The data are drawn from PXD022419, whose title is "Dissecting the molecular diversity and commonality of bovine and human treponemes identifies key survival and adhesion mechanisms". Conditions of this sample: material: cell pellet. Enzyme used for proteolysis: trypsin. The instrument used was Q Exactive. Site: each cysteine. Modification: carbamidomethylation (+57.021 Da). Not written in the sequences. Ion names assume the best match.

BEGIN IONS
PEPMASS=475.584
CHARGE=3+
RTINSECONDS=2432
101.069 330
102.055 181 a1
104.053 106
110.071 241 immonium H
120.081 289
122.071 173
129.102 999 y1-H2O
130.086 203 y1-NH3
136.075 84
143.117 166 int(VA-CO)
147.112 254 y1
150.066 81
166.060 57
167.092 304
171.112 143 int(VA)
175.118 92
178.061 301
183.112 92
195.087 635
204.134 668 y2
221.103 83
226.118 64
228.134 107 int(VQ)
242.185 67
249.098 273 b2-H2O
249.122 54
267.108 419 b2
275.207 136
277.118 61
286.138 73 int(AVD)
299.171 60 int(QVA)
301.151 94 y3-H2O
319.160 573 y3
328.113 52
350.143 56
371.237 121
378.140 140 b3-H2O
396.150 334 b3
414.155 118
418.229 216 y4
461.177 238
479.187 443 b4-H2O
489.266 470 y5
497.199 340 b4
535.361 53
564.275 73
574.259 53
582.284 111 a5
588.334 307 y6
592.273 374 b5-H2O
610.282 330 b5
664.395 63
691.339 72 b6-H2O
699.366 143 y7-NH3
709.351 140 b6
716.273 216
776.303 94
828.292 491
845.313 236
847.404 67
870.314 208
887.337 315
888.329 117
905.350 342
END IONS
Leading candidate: EHETIVQVAVDGK (99%)
Share of listed intensity explained: 57%
Residues whose order the peaks leave open: E1-H2